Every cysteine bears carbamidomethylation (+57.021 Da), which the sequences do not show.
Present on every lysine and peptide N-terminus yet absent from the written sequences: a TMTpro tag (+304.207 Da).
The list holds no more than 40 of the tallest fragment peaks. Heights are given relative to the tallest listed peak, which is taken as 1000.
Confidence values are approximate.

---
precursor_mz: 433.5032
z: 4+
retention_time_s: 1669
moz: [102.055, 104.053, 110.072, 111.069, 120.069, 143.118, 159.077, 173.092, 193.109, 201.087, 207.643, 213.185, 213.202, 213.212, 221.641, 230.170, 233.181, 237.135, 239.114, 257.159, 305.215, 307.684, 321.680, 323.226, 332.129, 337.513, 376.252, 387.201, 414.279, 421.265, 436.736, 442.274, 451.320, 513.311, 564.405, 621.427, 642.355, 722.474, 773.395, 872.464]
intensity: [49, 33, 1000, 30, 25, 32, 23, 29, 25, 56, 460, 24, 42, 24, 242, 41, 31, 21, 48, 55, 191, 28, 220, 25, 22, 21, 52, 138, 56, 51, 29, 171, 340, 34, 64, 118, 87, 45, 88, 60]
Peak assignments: 451.320 y1, 564.405 y2, 621.427 y3, 722.474 y4, 442.274 b1, 221.641 b1++, 513.311 b2, 257.159 b2++, 642.355 b3, 321.680 b3++, 773.395 b4, 387.201 b4++, 872.464 b5, 436.736 b5++, 421.265 y5-H2O++, 414.279 a1, 159.077 int TG, 173.092 int AE-CO, 201.087 int AE, 237.135 int VH, 239.114 int HT, 332.129 int AEM, 102.055 Imm-E, 104.053 Imm-M, 110.072 Imm-H, 305.215 intact tag
Proposed peptide: HAEMVHTGLK (firm, 99%)
Molecular formula: C64[13C]14H129N17[15N]4O20S
Calculated monoisotopic mass: 1729.9795 Da
Bonds covered: 9 of 9
Source protein: Adenylyl cyclase-associated protein 1 (CAP1, Q01518)
Species: Homo sapiens
Neutral mass: 1729.984 Da

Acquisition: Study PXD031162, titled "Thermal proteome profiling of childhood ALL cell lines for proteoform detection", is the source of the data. The sample derives from Homo sapiens. Conditions of this sample: material: cells; health: childhood B cell precursor acute lymphoblastic leukemia; extract: soluble protein after heat treatment; fraction: 55. Protease used: trypsin. How were the spectra acquired? On Q Exactive HF, using HCD.